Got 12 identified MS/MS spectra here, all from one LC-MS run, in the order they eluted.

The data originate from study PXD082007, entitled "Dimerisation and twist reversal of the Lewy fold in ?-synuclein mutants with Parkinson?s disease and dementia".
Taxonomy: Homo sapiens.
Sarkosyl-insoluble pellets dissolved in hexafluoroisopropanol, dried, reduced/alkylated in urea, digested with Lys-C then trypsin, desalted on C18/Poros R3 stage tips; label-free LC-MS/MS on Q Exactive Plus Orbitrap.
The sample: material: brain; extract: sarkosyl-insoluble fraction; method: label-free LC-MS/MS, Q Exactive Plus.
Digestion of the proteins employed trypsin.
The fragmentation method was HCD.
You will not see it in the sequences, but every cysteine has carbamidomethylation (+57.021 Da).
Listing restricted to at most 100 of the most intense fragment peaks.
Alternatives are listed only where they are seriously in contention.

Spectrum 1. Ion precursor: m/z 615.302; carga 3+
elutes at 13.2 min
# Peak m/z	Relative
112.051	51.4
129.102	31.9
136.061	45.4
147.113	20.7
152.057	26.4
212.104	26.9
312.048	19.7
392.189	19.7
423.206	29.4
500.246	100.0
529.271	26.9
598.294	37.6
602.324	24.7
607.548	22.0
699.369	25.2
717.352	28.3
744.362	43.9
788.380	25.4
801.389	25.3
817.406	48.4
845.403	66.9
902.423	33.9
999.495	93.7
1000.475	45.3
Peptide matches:
- ARATESQTPNADQGAQAK - 90%
Elemental formula: C73H122N26O30
Peak annotations:
ion	m/z
y10++	500.246
y10	999.495
b8	845.403
b7	744.362
b6-H2O	598.294
y9	902.423
y1-H2O	129.102
b8++	423.206
y7	717.352
internal PN	212.104
b5	529.271
y8	788.380
y6	602.324
y1	147.113

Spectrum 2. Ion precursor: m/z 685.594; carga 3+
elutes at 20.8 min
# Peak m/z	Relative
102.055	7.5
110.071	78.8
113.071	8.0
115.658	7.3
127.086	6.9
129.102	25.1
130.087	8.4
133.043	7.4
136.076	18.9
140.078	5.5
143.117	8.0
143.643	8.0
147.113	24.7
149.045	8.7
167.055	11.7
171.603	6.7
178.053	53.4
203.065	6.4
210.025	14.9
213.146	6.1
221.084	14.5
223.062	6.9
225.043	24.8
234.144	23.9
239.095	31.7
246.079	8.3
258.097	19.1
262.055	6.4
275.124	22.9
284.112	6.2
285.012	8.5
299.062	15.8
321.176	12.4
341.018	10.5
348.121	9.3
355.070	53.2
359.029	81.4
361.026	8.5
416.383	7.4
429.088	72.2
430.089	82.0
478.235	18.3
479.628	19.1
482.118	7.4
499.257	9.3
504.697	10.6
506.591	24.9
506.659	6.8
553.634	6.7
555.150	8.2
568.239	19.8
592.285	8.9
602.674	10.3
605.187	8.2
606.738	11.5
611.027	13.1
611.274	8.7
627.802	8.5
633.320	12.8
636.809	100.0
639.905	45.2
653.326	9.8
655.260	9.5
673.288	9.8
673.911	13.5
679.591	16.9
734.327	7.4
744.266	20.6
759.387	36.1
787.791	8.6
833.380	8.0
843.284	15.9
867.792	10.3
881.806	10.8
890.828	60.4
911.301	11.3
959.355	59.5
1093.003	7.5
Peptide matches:
- HHCRACGEGFCDSCSSK - 99%
Elemental formula: C78H119N29O29S4
Peak annotations:
ion	m/z
imm H	110.071
y15++	890.828
y16++	959.355
y16+++	639.905
y1-H2O	129.102
y1	147.113
y2	234.144
b2	275.124
b12++	744.266
y5	568.239
parent-H2O+++	679.591
y7	843.284
y3	321.176
b10++	606.738
b15++	911.301
b8++	504.697
b14++	867.792
b13++	787.791
y1-NH3	130.087
imm E	102.055
imm C(cam)	133.043

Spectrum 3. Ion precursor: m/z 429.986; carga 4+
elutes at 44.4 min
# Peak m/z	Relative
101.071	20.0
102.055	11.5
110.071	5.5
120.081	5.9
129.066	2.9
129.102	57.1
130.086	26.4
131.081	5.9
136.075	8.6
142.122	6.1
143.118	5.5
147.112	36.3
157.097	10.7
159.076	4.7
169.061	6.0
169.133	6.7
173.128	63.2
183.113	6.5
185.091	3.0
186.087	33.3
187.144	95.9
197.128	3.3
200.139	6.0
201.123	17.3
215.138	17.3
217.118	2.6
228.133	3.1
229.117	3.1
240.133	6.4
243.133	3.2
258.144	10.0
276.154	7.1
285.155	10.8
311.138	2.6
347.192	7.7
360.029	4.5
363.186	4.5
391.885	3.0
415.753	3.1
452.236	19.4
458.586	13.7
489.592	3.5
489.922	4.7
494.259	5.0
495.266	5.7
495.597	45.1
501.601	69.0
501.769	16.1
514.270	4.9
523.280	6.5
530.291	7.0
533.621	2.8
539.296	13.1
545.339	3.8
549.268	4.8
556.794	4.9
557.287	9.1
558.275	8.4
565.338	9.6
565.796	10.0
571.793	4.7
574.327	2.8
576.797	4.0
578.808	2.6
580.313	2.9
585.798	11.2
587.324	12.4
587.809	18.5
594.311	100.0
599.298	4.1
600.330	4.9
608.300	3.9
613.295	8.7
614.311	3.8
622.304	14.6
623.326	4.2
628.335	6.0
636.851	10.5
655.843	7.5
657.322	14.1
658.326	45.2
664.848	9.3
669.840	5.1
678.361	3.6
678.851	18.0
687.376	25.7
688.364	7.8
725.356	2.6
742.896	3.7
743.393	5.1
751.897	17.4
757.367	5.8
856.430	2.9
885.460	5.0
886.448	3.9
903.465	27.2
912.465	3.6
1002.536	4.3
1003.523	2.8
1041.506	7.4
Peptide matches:
- TIETLRENSERQIK - 99%
Elemental formula: C71H125N23O26
Peak annotations:
ion	m/z
a2	187.144
y12+++	501.601
y1-H2O	129.102
y1	147.112
y1-NH3	130.086
y11++	687.376
imm Q	101.071
y12++	751.897
b2	215.138
y11+++	458.586
y13+++	539.296
imm E	102.055
y10++	636.851
y10-NH3++	628.335
y12-H2O++ 13C	743.393
y9-NH3++	571.793
y12-H2O++	742.896
b2-H2O	197.128
y9++	580.313
y8	1003.523

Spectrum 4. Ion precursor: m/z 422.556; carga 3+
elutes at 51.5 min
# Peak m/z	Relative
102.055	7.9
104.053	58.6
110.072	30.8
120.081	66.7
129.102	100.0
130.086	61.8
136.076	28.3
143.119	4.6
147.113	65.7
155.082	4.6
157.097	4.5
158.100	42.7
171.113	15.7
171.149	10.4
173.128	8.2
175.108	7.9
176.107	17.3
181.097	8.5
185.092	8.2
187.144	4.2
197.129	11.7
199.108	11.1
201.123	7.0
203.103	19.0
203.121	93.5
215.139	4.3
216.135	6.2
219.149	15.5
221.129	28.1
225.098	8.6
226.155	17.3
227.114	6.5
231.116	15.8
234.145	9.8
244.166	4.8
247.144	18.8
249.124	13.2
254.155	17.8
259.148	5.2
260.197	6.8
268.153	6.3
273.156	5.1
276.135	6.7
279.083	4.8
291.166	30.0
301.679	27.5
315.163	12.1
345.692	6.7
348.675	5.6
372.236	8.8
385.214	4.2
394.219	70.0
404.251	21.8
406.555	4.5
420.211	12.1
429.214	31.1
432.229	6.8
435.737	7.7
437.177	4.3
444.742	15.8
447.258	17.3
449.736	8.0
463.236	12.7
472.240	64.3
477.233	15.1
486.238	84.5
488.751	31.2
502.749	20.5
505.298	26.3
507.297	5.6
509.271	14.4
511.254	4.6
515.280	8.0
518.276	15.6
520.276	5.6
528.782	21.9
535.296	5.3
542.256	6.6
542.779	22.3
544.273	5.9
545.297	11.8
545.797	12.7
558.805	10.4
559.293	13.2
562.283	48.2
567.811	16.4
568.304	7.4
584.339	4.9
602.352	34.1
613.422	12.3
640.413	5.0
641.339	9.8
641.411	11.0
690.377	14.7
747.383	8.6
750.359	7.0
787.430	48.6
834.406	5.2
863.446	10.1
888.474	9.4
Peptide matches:
- MVFTPKDGSGVK - 99%
Elemental formula: C56H92N14O17S
Peak annotations:
ion	m/z
y1-H2O	129.102
a2	203.121
y8++	394.219
imm F	120.081
y1	147.113
y1-NH3	130.086
imm M	104.053
y8	787.430
y6	562.283
y5	447.258
y11++	567.811
b2	231.116
y9++	444.742
y10++	518.276
y7	690.377
y10-H2O++	509.271
y11-NH3++	559.293
y11-H2O++	558.805
y9	888.474
y9-H2O++	435.737
y7++	345.692
internal PKDGSG	542.256
y6-H2O	544.273
y8-H2O++	385.214
Further peaks fit a co-eluting peptide: SRKYPDSHLPTLGSK, charge 4, m/z 422.23; its peaks: y2 234.145, y3 291.166, b3 372.236, y4 404.251, y5 505.298, b4 535.296, y6 602.352, b6 747.383, b7 834.406

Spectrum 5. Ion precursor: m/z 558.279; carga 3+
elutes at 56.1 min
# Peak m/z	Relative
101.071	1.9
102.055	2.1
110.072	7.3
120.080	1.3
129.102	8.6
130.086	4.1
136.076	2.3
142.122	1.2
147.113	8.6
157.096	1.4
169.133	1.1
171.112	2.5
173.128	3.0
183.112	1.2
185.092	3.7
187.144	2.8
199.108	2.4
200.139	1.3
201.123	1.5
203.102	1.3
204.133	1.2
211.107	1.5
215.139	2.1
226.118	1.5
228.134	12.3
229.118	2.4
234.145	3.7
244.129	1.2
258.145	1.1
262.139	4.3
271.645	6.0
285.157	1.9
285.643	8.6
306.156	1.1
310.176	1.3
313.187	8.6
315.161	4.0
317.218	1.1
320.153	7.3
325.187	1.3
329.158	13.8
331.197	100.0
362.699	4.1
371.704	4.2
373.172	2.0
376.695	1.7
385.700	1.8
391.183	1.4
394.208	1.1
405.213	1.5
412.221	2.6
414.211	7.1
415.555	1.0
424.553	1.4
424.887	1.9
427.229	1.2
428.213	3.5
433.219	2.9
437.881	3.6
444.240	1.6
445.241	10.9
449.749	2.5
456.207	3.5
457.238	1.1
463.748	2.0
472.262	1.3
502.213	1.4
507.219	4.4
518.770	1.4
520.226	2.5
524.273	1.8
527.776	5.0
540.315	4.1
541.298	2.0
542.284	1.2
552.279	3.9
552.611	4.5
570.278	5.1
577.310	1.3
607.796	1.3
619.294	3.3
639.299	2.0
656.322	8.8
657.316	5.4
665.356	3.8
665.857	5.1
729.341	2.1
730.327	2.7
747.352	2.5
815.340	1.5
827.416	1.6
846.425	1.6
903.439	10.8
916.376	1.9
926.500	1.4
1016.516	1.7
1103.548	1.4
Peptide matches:
- REFHSIGVQVEEDK - 99%
Elemental formula: C72H113N21O25
Peak annotations:
ion	m/z
b5++	329.158
y8	903.439
y1-H2O	129.102
b4++	285.643
y1	147.113
b5-H2O++	320.153
imm H	110.072
b7++	414.211
b5	657.316
b4	570.278
b9++	527.776
parent-NH3+++	552.611
y2	262.139
y1-NH3	130.086
y10++	552.279
y5	619.294
b3	433.219
y6-NH3	730.327
y4	520.226
y6	747.352
imm E	102.055
y6-H2O	729.341
b8++	463.748
b5-H2O	639.299
y3-H2O	373.172
internal GVQ	285.157
imm Q	101.071
b6++	385.700
b6-H2O++	376.695
y9	1016.516
y7	846.425
b7	827.416
y4-H2O	502.213
y10	1103.548
b9-H2O++	518.770
y3	391.183
b10++	577.310
imm F	120.080
y2-H2O	244.129
a4	542.284
internal SIG	258.145

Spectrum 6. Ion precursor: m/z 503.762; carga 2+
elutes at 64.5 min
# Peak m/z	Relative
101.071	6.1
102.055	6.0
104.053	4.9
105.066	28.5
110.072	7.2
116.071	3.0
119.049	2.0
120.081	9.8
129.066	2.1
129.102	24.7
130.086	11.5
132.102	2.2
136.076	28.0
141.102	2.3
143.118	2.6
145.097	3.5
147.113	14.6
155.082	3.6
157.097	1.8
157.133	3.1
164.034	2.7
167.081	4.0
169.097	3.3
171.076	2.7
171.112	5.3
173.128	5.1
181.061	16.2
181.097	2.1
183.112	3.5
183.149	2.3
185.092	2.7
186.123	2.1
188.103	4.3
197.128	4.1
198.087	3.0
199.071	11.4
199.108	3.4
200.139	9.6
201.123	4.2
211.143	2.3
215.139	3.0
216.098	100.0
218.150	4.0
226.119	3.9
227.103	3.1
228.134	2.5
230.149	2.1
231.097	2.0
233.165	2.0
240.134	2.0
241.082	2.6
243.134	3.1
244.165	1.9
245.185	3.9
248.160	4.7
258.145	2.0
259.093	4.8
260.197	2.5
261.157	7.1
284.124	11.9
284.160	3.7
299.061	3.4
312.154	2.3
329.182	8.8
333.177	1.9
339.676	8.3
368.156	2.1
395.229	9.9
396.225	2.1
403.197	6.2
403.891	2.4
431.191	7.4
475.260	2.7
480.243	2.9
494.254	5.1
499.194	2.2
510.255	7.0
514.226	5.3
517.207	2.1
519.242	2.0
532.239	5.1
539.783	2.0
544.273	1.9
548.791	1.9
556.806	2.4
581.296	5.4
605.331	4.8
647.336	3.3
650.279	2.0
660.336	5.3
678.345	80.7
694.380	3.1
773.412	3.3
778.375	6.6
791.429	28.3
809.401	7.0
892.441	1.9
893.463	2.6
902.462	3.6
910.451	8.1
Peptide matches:
- SQLPADFTK - 99%
Elemental formula: C45H71N11O15
Peak annotations:
ion	m/z
b2	216.098
y6	678.345
y7	791.429
y1-H2O	129.102
y1	147.113
internal PAD	284.124
y1-NH3	130.086
b2-NH3	199.071
y3	395.229
imm F	120.081
b3	329.182
y6++	339.676
internal PADF	431.191
y4	510.255
imm Q	101.071
y5	581.296
y6-H2O	660.336
internal PADFT	532.239
y2	248.160
a2	188.103
y8-NH3	902.462
internal PA	169.097
y7-H2O	773.412
b2-H2O	198.087
b5-NH3	480.243
internal PA-CO	141.102
internal LP-CO	183.149
internal LP	211.143
b3-NH3	312.154
y2-H2O	230.149

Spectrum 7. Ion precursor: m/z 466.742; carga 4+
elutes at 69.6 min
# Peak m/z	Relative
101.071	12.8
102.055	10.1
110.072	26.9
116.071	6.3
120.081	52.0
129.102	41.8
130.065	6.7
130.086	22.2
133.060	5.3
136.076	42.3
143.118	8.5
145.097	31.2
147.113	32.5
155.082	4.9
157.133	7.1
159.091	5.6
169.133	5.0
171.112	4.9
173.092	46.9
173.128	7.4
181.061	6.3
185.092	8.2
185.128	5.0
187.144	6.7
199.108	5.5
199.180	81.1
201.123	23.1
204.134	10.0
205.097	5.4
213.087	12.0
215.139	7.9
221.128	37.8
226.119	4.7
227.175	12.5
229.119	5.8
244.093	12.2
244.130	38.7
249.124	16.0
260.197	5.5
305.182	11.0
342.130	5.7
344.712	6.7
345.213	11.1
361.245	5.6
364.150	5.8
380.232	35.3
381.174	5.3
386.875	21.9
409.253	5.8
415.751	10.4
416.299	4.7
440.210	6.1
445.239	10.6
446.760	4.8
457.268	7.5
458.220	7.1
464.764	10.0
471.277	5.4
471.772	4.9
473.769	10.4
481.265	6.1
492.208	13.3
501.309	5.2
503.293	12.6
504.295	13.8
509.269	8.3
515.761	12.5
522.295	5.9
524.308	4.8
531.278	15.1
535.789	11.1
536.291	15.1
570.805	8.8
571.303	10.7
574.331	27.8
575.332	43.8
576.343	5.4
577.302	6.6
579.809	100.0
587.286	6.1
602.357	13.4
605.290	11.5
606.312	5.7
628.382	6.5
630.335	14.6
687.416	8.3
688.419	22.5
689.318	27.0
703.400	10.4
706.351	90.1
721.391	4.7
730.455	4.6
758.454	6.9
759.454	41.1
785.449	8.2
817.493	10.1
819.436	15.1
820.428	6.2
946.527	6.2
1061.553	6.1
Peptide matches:
- TFDQLTPDESKERLGK - 99%
Elemental formula: C80H130N22O29
Peak annotations:
ion	m/z
y10++	579.809
b6	706.351
imm F	120.081
y1-H2O	129.102
a2	221.128
y1	147.113
b6-NH3	689.318
y1-NH3	130.086
y10+++	386.875
b2	249.124
y9++	531.278
y11++	630.335
y5	602.357
b4	492.208
imm Q	101.071
b5	605.290
y10-NH3++	571.303
y8++	473.769
y7	817.493
imm E	102.055
y2	204.134
y8-H2O++	464.764
y10-H2O++	570.805
a5	577.302
y8	946.527
b5-H2O	587.286
y9	1061.553
y7++	409.253
b3	364.150
internal PDE	342.130
y6	730.455

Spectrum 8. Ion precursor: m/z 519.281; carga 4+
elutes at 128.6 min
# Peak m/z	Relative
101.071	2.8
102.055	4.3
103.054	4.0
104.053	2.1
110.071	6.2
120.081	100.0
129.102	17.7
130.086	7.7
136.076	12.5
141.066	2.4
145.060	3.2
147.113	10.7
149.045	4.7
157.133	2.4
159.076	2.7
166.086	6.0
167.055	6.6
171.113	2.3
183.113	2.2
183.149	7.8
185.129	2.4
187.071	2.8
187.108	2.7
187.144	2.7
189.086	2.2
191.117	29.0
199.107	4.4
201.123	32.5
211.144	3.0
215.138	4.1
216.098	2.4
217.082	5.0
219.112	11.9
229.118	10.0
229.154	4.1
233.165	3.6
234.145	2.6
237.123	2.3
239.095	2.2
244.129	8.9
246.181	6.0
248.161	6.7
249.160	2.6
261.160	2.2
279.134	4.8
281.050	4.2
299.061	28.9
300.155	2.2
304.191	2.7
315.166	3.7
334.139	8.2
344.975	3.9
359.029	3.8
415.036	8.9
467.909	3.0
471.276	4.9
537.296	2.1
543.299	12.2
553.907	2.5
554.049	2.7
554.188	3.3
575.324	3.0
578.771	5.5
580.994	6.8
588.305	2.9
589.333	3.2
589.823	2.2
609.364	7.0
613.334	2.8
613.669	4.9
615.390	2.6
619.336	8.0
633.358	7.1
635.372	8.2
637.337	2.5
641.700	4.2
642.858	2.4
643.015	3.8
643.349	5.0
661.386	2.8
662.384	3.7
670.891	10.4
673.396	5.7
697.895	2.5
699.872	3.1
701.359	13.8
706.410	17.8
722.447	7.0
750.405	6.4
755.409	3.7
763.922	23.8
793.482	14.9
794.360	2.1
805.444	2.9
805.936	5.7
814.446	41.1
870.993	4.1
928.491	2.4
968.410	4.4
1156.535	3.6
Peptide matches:
- FADLTDAAARNAELLRQAK - 99%
Elemental formula: C89H148N28O29
Peak annotations:
ion	m/z
imm F	120.081
y15++	814.446
y2-NH3	201.123
a2	191.117
y14++	763.922
y13++	706.410
y1-H2O	129.102
y15+++	543.299
b2	219.112
y1	147.113
y12++	670.891
internal DL	229.118
b3	334.139
y11++	635.372
y17+++	619.336
y1-NH3	130.086
y16+++	580.994
y15-NH3++	805.936
y18+++ 13C	643.349
internal TD	217.082
y13+++	471.276
imm E	102.055
y16++	870.993
internal LT	215.138
y18+++	643.015
y14-NH3++	755.409
y15-H2O++	805.444
imm Q	101.071
internal AD	187.071
internal AD-CO	159.076
internal LT-CO	187.144
y5	615.390
y13-NH3++	697.895
internal TD-CO	189.086
internal ADL	300.155

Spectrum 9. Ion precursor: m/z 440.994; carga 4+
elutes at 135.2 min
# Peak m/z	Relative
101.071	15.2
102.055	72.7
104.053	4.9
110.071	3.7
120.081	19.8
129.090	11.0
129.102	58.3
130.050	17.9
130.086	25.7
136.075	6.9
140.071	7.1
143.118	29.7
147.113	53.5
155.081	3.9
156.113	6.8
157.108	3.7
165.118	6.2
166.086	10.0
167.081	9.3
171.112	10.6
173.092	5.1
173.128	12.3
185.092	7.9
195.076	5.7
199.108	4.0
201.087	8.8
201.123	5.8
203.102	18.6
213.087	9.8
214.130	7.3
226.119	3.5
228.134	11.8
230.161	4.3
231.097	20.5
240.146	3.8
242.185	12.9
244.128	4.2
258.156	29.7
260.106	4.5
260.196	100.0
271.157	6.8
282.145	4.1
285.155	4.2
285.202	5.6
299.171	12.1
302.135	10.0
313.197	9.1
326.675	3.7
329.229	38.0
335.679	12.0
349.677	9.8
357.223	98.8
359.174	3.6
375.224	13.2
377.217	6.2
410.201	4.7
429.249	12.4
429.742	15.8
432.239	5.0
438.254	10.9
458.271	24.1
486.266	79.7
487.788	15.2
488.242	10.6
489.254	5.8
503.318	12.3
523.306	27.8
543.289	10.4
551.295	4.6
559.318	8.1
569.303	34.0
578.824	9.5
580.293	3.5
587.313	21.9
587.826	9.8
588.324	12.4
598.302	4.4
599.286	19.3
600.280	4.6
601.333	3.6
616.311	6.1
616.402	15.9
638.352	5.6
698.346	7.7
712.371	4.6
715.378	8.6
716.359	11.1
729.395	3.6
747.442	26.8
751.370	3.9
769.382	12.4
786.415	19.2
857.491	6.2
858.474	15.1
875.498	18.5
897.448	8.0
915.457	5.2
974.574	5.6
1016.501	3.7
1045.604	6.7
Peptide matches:
- RTVETEAVQMLKDIK - 99%
Elemental formula: C75H133N21O25S
Peak annotations:
ion	m/z
y2	260.196
b3	357.223
b4	486.266
imm E	102.055
y1-H2O	129.102
y1	147.113
a3	329.229
b5-H2O	569.303
internal AV-CO	143.118
b2	258.156
y9++	523.306
y6	747.442
y1-NH3	130.086
a4	458.271
b5	587.313
internal ET	231.097
internal ET-CO	203.102
y7	875.498
y5	616.402
y7-NH3++	429.742
y8++	487.788
imm Q	101.071
y7-NH3	858.474
y3	375.224
y2-H2O	242.185
b7-H2O	769.382
y7-H2O++	429.249
y10++ 13C	588.324
y4	503.318
internal TV-CO	173.128
internal AVQ	299.171
internal VQ	228.134
b6	716.359
y7++	438.254
internal AV	171.112
internal TEA	302.135
y10++	587.826
b6-H2O++	349.677
internal ET-H2O	213.087
y10-H2O++	578.824
internal EA	201.087
a5	559.318
b6-H2O	698.346
y9	1045.604
y7-H2O	857.491
internal TV	201.123
y8	974.574
y11++	638.352
internal EA-CO	173.092
imm M	104.053
internal QM	260.106
a2	230.161
internal KD	244.128
b5-H2O++	285.155
b2-H2O	240.146
internal VQM	359.174

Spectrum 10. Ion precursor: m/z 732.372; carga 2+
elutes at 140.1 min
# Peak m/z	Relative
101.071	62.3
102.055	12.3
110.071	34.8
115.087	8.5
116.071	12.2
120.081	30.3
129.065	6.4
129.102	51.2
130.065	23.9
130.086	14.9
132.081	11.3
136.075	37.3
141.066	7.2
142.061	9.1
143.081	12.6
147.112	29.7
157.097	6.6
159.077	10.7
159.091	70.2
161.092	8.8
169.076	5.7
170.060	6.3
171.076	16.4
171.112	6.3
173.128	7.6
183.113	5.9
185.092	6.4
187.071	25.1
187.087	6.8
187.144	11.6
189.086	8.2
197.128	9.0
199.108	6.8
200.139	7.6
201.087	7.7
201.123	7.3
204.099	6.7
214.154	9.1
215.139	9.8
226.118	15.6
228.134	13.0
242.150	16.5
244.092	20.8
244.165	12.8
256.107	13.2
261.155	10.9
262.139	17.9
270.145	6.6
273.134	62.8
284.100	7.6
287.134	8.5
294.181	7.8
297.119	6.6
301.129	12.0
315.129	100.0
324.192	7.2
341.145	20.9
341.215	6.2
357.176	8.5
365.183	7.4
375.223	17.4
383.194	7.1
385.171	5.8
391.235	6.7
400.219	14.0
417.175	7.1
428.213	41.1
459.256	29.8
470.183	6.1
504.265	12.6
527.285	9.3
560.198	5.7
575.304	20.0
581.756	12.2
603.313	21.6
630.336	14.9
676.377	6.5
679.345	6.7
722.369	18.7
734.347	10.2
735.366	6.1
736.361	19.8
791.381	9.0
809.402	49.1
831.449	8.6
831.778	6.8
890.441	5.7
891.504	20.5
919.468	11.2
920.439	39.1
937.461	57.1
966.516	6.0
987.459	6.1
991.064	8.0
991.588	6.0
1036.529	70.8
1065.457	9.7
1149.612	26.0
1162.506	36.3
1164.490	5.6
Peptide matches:
- ADQLVQSFAELDK - 99%
Elemental formula: C64H102N16O23
Peak annotations:
ion	m/z
b3	315.129
y9	1036.529
imm Q	101.071
y8	937.461
y1-H2O	129.102
y7	809.402
b4	428.213
y8-NH3	920.439
imm F	120.081
y1	147.112
y10	1149.612
b2	187.071
y5	575.304
y6	722.369
y2	262.139
y3	375.223
y1-NH3	130.086
y11-H2O++	630.336
a4	400.219
y4	504.265
imm E	102.055
a2	159.077
b5	527.285
internal DQL	357.176
a3	287.134
b3-H2O	297.119
internal QLV	341.215

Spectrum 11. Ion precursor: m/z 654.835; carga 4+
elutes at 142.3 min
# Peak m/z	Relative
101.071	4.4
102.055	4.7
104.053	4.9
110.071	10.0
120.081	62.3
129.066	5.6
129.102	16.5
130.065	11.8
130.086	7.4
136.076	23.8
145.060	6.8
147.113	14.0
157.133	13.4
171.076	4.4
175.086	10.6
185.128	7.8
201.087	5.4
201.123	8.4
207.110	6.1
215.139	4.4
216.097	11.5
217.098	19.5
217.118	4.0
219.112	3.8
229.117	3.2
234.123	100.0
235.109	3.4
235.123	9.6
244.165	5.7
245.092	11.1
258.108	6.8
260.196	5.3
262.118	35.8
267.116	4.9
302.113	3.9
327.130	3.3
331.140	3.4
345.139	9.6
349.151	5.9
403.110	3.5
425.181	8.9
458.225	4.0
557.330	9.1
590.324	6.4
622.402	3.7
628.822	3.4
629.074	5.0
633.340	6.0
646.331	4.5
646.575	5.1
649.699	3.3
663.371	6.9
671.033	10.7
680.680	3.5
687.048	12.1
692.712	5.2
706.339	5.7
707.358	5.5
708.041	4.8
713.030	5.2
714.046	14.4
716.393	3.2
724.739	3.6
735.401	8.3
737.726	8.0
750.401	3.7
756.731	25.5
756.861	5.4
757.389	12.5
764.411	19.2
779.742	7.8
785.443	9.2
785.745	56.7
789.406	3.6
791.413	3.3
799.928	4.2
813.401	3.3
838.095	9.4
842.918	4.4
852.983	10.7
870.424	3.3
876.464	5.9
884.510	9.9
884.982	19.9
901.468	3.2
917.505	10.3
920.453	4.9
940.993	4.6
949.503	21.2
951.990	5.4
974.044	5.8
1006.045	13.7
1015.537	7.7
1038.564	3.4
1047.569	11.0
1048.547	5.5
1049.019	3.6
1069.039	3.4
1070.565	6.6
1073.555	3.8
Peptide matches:
- NFSGAELEGLVRAAQSTAM(ox)NRHIK - 99%
Elemental formula: C110H182N36O36S
Peak annotations:
ion	m/z
a2	234.123
imm F	120.081
y22+++	785.745
b2	262.118
y21+++	756.731
y17++	949.503
y16++	884.982
internal FS-H2O	217.098
y1-H2O	129.102
y19+++	714.046
y1	147.113
y18++	1006.045
internal QS	216.097
b2-NH3	245.092
y16-CH4SO++	852.983
y18+++	671.033
y17-CH4SO++	917.505
imm H	110.071
internal SGAE	345.139
y20+++	737.726
y1-NH3	130.086
internal SG	145.060
internal GAE	258.108
y19++	1070.565
y16+++	590.324
internal FS-CO	207.110
y17+++	633.340
y16-NH3++	876.464
b3	349.151
y18-CH4SO++	974.044
internal GA	129.066
internal AE	201.087
y2	260.196
imm M	104.053
imm E	102.055
y17-NH3++	940.993
imm Q	101.071
y14++	799.928
y9	1073.555
y13++	750.401
b12-NH3++	628.822
b3-H2O	331.140
y19-CH4SO++	1038.564
internal FS	235.109
y14-NH3++	791.413

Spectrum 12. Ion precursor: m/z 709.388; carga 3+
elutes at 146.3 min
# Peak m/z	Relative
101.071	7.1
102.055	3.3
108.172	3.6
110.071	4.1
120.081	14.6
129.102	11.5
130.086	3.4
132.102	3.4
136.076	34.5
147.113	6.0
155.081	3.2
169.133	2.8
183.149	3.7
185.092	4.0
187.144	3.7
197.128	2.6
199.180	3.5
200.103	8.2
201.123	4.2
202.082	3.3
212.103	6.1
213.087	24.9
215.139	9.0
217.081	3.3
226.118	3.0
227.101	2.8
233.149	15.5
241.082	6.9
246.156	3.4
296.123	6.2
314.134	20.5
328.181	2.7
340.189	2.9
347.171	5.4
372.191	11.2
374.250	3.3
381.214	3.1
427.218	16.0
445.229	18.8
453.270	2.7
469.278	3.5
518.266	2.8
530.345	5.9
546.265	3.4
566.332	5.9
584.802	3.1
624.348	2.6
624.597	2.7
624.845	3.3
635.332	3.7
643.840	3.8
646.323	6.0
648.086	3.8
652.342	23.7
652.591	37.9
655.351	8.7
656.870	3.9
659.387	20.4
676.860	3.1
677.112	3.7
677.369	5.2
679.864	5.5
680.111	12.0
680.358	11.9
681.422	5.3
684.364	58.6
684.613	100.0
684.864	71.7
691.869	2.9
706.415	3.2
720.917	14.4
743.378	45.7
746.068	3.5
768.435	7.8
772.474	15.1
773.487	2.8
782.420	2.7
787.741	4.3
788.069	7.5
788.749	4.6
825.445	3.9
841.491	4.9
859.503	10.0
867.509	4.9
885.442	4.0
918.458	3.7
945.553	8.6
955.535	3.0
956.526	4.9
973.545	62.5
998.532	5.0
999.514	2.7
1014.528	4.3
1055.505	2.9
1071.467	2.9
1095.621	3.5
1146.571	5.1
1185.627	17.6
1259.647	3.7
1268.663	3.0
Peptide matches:
- RGELAQLVIDLNNQMQRK - 90%
Elemental formula: C89H156N30O28S
Peak annotations:
ion	m/z
y1-H2O	129.102
b6	655.351
b7	768.435
imm Q	101.071
y1	147.113
y11++	679.864
y9	1146.571
b8	867.509
y8-NH3	1014.528
y7	918.458
y10	1259.647
b10	1095.621
y1-NH3	130.086
imm E	102.055
b6++	328.181